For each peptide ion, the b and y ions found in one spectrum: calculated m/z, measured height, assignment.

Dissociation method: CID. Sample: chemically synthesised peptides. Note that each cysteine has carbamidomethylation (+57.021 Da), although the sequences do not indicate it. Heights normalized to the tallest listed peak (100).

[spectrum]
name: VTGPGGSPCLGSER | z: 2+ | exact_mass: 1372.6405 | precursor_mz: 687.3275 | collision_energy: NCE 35
Peak|mz|Intensity|ion
1|201.123|1|b(2)
2|258.145|1|b(3)
3|304.162|1|y(2)
4|355.198|1|b(4)
5|391.194|2|y(3)
6|409.695|1|y(7)²⁺
7|412.219|1|b(5)
8|448.215|8|y(4)
9|453.211|1|y(8)²⁺
10|469.241|2|b(6)
11|510.232|1|y(10)²⁺
12|556.273|5|b(7)
13|558.759|48|y(11)²⁺
14|561.299|3|y(5)
15|587.269|100|y(12)²⁺
16|637.793|11|y(13)²⁺
17|653.325|1|b(8)
18|721.330|1|y(6)
19|813.356|1|b(9)
20|818.383|50|y(7)
21|905.415|11|y(8)
22|926.440|2|b(10)
23|962.436|8|y(9)
24|983.461|1|b(11)
25|1019.457|3|y(10)
26|1070.494|1|b(12)
27|1116.510|3|y(11)
28|1173.532|5|y(12)
29|1199.536|1|b(13)
30|1274.579|1|y(13)

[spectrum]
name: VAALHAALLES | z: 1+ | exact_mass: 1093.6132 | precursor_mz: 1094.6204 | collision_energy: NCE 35
Peak|mz|Intensity|ion
1|348.177|1|y(3)
2|355.234|1|b(4)
3|461.261|1|y(4)
4|492.293|6|b(5)
5|532.298|1|y(5)
6|563.330|13|b(6)
7|603.335|1|y(6)
8|634.367|20|b(7)
9|740.394|6|y(7)
10|747.451|53|b(8)
11|853.478|2|y(8)
12|860.535|75|b(9)
13|924.515|2|y(9)
14|989.578|100|b(10)
15|995.552|1|y(10)

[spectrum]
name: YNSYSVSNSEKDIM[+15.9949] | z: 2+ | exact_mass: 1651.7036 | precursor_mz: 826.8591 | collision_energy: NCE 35
Peak|mz|Intensity|ion
1|278.114|8|b(2)
2|279.137|5|y(2)
3|365.146|6|b(3)
4|394.164|3|y(3)
5|426.692|1|y(7)²⁺
6|470.208|1|y(8)²⁺
7|522.259|10|y(4)
8|528.209|3|b(4)
9|563.258|2|y(10)²⁺
10|615.241|3|b(5)
11|630.281|1|b(11)²⁺
12|651.302|16|y(5)
13|687.794|18|b(12)²⁺
14|688.306|18|y(12)²⁺
15|714.309|8|b(6)
16|738.334|21|y(6)
17|744.336|15|b(13)²⁺
18|745.327|4|y(13)²⁺
19|801.341|3|b(7)
20|852.377|20|y(7)
21|915.384|3|b(8)
22|939.409|100|y(8)
23|1002.416|2|b(9)
24|1038.477|24|y(9)
25|1125.509|42|y(10)
26|1131.459|4|b(10)
27|1259.554|6|b(11)
28|1288.573|10|y(11)
29|1374.581|17|b(12)
30|1375.605|21|y(12)
31|1487.665|60|b(13)
32|1489.647|2|y(13)

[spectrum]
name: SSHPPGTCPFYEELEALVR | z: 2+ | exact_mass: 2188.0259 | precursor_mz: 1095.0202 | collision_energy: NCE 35
Peak|mz|Intensity|ion
1|312.130|1|b(3)
2|387.271|1|y(3)
3|409.183|1|b(4)
4|458.309|2|y(4)
5|506.236|1|b(5)
6|561.295|1|y(9)²⁺
7|563.257|1|b(6)
8|587.351|1|y(5)
9|616.264|1|b(11)²⁺
10|634.830|1|y(10)²⁺
11|664.305|1|b(7)
12|680.785|1|b(12)²⁺
13|683.356|1|y(11)²⁺
14|700.435|1|y(6)
15|745.306|1|b(13)²⁺
16|763.371|1|y(12)²⁺
17|824.336|1|b(8)
18|829.478|1|y(7)
19|842.406|1|y(14)²⁺
20|866.370|1|b(15)²⁺
21|890.932|3|y(15)²⁺
22|921.388|1|b(9)
23|939.459|100|y(16)²⁺
24|958.430|1|b(17)²⁺
25|958.520|1|y(8)
26|1007.964|8|b(18)²⁺
27|1007.988|8|y(17)²⁺
28|1051.504|1|y(18)²⁺
29|1068.457|1|b(10)
30|1121.584|1|y(9)
31|1231.520|1|b(11)
32|1268.652|1|y(10)
33|1360.563|1|b(12)
34|1365.705|4|y(11)
35|1489.605|1|b(13)
36|1525.736|2|y(12)
37|1602.689|1|b(14)
38|1626.783|1|y(13)
39|1683.805|1|y(14)
40|1731.732|1|b(15)
41|1780.857|2|y(15)
42|1802.769|1|b(16)
43|1877.910|3|y(16)
44|1915.853|1|b(17)

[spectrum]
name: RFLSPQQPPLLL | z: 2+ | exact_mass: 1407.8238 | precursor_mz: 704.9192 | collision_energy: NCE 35
Peak|mz|Intensity|ion
1|245.186|5|y(2)
2|304.177|1|b(2)
3|358.270|1|y(3)
4|365.206|1|b(6)²⁺
5|417.261|6|b(3)
6|429.235|1|b(7)²⁺
7|455.323|2|y(4)
8|477.761|2|b(8)²⁺
9|504.293|13|b(4)
10|526.288|3|b(9)²⁺
11|552.376|87|y(5)
12|582.830|37|b(10)²⁺
13|639.372|100|b(11)²⁺
14|680.434|7|y(6)
15|729.404|6|b(6)
16|808.493|1|y(7)
17|857.463|83|b(7)
18|905.545|13|y(8)
19|954.516|2|b(8)
20|992.578|7|y(9)
21|1051.568|1|b(9)
22|1105.662|1|y(10)
23|1164.652|12|b(10)
24|1252.730|1|y(11)
25|1277.736|1|b(11)

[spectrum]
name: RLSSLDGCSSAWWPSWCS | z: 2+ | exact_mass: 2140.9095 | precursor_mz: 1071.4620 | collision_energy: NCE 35
Peak|mz|Intensity|ion
1|357.224|2|b(3)
2|444.257|2|b(4)
3|452.160|5|y(3)
4|488.729|1|b(9)²⁺
5|532.245|1|b(10)²⁺
6|557.341|2|b(5)
7|567.764|1|b(11)²⁺
8|636.245|67|y(5)
9|672.367|6|b(6)
10|729.389|2|b(7)
11|753.843|5|b(13)²⁺
12|802.370|4|b(14)²⁺
13|822.324|55|y(6)
14|889.420|10|b(8)
15|976.452|7|b(9)
16|1008.403|16|y(7)
17|1018.941|15|b(17)²⁺
18|1063.484|9|b(10)
19|1134.521|21|b(11)
20|1166.472|3|y(9)
21|1253.504|5|y(10)
22|1320.600|50|b(12)
23|1413.535|1|y(11)
24|1470.557|2|y(12)
25|1506.679|100|b(13)
26|1585.583|3|y(13)
27|1603.732|2|b(14)
28|1690.764|4|b(15)
29|1872.732|1|y(16)
30|1876.844|4|b(16)

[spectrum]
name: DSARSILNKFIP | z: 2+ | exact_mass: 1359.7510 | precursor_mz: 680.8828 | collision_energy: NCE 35
Peak|mz|Intensity|ion
1|203.066|1|b(2)
2|229.155|1|y(2)
3|274.103|1|b(3)
4|366.226|1|y(6)²⁺
5|372.206|1|b(7)²⁺
6|376.223|1|y(3)
7|429.227|1|b(8)²⁺
8|430.204|2|b(4)
9|466.284|1|y(8)²⁺
10|493.275|4|b(9)²⁺
11|504.318|3|y(4)
12|544.335|1|y(9)²⁺
13|566.809|25|b(10)²⁺
14|579.853|1|y(10)²⁺
15|618.361|1|y(5)
16|623.351|100|b(11)²⁺
17|623.369|100|y(11)²⁺
18|630.321|10|b(6)
19|731.445|1|y(6)
20|743.405|15|b(7)
21|844.529|1|y(7)
22|857.448|16|b(8)
23|931.561|1|y(8)
24|985.543|6|b(9)
25|1087.662|1|y(9)
26|1132.611|3|b(10)
27|1158.699|1|y(10)
28|1245.695|1|b(11)
29|1245.731|1|y(11)

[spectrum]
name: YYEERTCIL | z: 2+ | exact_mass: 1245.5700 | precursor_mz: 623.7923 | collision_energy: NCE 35
Peak|mz|Intensity|ion
1|245.186|6|y(2)
2|327.134|13|b(2)
3|371.164|1|b(5)²⁺
4|396.208|1|y(6)²⁺
5|405.217|3|y(3)
6|456.177|6|b(3)
7|501.703|17|b(7)²⁺
8|506.264|4|y(4)
9|542.261|2|y(8)²⁺
10|558.245|100|b(8)²⁺
11|585.219|4|b(4)
12|662.365|7|y(5)
13|741.320|9|b(5)
14|791.408|9|y(6)
15|842.368|5|b(6)
16|920.451|38|y(7)
17|1002.399|23|b(7)
18|1083.514|2|y(8)
19|1115.483|7|b(8)

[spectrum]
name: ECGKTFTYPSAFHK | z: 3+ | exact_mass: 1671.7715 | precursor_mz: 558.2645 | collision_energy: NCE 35
Peak|mz|Intensity|ion
1|216.124|1|y(3)²⁺
2|238.102|1|b(4)²⁺
3|251.642|1|y(4)²⁺
4|284.172|1|y(2)
5|290.081|1|b(2)
6|343.685|67|y(6)²⁺
7|347.102|1|b(3)
8|362.160|1|b(6)²⁺
9|425.216|15|y(7)²⁺
10|431.240|3|y(3)
11|475.197|6|b(4)
12|494.216|5|b(8)²⁺
13|502.277|4|y(4)
14|549.274|4|y(9)²⁺
15|576.245|1|b(5)
16|586.258|1|b(10)²⁺
17|589.309|28|y(5)
18|599.798|3|y(10)²⁺
19|686.362|100|y(6)
20|692.356|15|y(12)²⁺
21|723.313|2|b(6)
22|763.840|3|b(13)²⁺
23|772.372|2|y(13)²⁺
24|824.361|2|b(7)
25|849.425|6|y(7)
26|950.473|2|y(8)
27|987.424|6|b(8)
28|1084.477|1|b(9)
29|1097.542|1|y(9)
30|1171.509|1|b(10)
31|1198.589|1|y(10)
32|1242.546|1|b(11)
33|1389.614|1|b(12)